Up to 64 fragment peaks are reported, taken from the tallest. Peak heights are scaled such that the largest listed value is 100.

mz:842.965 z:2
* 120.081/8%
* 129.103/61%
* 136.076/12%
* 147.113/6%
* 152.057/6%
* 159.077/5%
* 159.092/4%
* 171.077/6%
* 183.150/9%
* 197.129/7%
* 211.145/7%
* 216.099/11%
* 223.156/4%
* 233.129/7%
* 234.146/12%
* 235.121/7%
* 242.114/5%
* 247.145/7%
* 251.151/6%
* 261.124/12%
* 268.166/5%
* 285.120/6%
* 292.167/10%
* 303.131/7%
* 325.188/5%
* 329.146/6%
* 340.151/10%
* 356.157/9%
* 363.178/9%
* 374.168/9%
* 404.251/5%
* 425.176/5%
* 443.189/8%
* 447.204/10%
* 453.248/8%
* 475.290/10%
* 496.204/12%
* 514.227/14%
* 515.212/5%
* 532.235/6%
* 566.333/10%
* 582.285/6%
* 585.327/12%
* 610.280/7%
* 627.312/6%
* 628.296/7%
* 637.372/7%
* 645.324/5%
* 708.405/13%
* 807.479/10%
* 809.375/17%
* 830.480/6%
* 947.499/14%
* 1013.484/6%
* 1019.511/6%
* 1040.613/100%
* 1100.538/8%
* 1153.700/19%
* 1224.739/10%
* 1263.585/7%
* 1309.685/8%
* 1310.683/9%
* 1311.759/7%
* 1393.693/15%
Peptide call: ASNTSALPINQIAAVSK 99%
Molecular formula: C72H125N21O25 | Intensity explained: 53% | Source protein: Trifunctional enzyme subunit alpha, mitochondrial (Hadha, Q8BMS1) | Taxon: Mus musculus | Cleavage: one end was not made by the enzyme | Order not shown by the fragments: A1-S2, N3-T4, P8-I9, N10-I12, A14-V15
Annotation: y1-H2O at 129.103, y1 at 147.113, b2 at 159.077, y2 at 234.146, int SNT-H2O at 285.120, int SNT at 303.131, int PIN at 325.188, b4-H2O at 356.157, b4 at 374.168, y4 at 404.251, b5-H2O at 443.189, int PINQ at 453.248, y5 at 475.290, b6-H2O at 514.227, b6-NH3 at 515.212, b6 at 532.235, int PINQI at 566.333, b7-H2O at 627.312, b7-NH3 at 628.296, int PINQIA at 637.372, b7 at 645.324, y8 at 830.480, y10 at 1040.613, y11 at 1153.700, y12 at 1224.739, y13 at 1311.759

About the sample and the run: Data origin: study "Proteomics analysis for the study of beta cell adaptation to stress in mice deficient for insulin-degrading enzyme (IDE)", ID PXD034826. The sample analysed here came from Mus musculus. The sample was digested using trypsin. The peptides were measured on timsTOF. Where isotope peaks gave a fragment's charge, it was converted to its singly charged m/z.